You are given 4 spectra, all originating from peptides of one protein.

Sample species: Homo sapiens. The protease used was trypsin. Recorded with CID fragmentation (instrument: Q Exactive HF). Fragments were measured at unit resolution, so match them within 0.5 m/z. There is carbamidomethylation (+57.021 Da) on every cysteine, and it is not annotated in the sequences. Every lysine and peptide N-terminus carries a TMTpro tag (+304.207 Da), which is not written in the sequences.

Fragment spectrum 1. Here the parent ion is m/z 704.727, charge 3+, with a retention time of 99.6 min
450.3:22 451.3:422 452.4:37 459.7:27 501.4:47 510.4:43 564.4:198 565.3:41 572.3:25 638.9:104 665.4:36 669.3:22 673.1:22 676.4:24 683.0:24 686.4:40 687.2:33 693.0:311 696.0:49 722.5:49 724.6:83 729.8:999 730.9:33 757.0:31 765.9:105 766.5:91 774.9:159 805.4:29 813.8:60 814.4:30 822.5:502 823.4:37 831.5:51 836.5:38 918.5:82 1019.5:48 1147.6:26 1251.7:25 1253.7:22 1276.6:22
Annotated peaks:
451.3 → y1
564.4 → y2
665.4 → y3
722.5 → y4
836.5 → y5
676.4 → b3
805.4 → b4
918.5 → b5
1019.5 → b6
510.4 → b6^2+
1147.6 → b7
1276.6 → b8
638.9 → b8^2+
696.0 → b9^2+
724.6 → b10^2+
501.4 → b6-H2O^2+
765.9 → b11-H2O^2+
822.5 → b12-H2O^2+
452.4 → y1 isotope
Candidate: EIEELTQENGTLK
Match probability: 99%
Could also be: n/a

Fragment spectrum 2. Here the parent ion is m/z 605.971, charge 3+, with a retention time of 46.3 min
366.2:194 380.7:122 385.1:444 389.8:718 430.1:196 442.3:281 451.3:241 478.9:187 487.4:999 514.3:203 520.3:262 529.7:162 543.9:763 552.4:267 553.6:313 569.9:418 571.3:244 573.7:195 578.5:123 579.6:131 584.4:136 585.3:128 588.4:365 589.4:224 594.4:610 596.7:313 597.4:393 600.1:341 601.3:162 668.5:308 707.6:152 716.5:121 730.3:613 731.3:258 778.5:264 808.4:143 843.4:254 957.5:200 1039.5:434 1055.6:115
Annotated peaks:
385.1 → y3
514.3 → y4
601.3 → y5
730.3 → y6
843.4 → y7
957.5 → y8
442.3 → b1
571.3 → b2
430.1 → b4^2+
487.4 → b5^2+
543.9 → b6^2+
716.5 → b9^2+
600.1 → precursor-H2O^3+
Candidate: HECQNLESEPIR
Match probability: 99%
Could also be: n/a

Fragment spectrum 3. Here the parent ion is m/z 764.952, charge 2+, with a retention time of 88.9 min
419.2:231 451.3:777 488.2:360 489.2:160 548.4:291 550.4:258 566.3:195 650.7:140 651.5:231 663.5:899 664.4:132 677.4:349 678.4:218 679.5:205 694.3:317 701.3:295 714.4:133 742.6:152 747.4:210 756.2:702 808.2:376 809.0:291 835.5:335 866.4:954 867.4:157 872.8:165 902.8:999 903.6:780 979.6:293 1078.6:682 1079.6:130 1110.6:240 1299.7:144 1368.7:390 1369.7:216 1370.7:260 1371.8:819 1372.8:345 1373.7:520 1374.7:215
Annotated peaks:
451.3 → y1
550.4 → y2
663.5 → y3
835.5 → y5
1110.6 → y7
419.2 → b1
566.3 → b2
694.3 → b3
866.4 → b5
979.6 → b6
1078.6 → b7
548.4 → b2-H2O
677.4 → b3-NH3
756.2 → precursor-H2O^2+
664.4 → y3 isotope
867.4 → b5 isotope
1079.6 → b7 isotope
Candidate: NFQGDLVK
Match probability: 99%
Could also be: n/a

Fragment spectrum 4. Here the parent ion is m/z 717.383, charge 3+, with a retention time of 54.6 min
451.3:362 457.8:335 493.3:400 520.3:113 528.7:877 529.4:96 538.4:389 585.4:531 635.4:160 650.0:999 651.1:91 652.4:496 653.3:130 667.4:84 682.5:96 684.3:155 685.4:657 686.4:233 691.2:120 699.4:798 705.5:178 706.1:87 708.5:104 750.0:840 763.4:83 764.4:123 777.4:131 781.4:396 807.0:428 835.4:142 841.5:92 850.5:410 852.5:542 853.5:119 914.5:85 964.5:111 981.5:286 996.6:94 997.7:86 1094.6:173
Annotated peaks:
451.3 → y1
538.4 → y2
652.4 → y3
781.4 → y4
852.5 → y5
981.5 → y6
1094.6 → y7
777.4 → b4
914.5 → b5
457.8 → b5^2+
493.3 → b6^2+
528.7 → b7^2+
585.4 → b8^2+
650.0 → b9^2+
685.4 → b10^2+
750.0 → b11^2+
807.0 → b12^2+
850.5 → b13^2+
635.4 → y3-NH3
763.4 → y4-H2O
764.4 → y4-NH3
835.4 → y5-NH3
964.5 → y6-NH3
841.5 → b13-H2O^2+
653.3 → y3 isotope
853.5 → y5 isotope
Candidate: TNQEHAALEAENSK
Match probability: 99%
Could also be: n/a

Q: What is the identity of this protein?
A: Centromere protein F (CENPF, P49454).